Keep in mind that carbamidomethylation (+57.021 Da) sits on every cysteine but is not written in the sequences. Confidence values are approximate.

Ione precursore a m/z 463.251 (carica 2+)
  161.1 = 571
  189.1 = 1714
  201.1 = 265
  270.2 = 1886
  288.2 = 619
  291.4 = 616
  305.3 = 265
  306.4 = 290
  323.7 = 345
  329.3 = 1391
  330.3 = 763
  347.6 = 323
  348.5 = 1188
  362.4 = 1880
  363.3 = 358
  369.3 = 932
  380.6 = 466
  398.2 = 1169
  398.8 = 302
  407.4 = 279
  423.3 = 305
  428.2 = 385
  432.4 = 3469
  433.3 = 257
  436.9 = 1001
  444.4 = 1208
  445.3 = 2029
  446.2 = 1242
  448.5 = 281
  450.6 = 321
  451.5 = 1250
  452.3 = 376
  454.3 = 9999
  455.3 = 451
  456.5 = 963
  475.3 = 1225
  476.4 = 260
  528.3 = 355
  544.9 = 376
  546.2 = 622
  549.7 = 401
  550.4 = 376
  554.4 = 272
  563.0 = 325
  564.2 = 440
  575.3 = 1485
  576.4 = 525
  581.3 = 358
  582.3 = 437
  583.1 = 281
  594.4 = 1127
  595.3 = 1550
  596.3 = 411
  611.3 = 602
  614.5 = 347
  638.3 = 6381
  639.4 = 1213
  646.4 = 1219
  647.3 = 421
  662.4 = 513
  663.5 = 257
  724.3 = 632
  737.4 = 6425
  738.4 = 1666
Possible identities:
  TSVYLGTGK (confidence 0.99)
Matched intensity: 48%; Taxon: Magallana gigas; Precursor neutral mass: 924.487 Da
Annotated peaks:
y3: 305.3
y5: 475.3
y6: 638.3
y7: 737.4
y7^2: 369.3
b2: 189.1
b3-H2O: 270.2
b5-H2O: 546.2
a2: 161.1
a4: 423.3
p-H2O^2: 454.3
y5 isotope: 476.4
y6 isotope: 639.4
y7 isotope: 738.4

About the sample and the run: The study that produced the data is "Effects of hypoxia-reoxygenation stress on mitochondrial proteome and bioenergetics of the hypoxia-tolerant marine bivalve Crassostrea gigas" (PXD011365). The sample derives from Magallana gigas. Recorded for this sample: material: gill mitochondria; extract: phosphoprotein-enriched mitochondrial proteins. Proteolysis: trypsin. Fragment masses are of low resolution, good to about 0.5 m/z.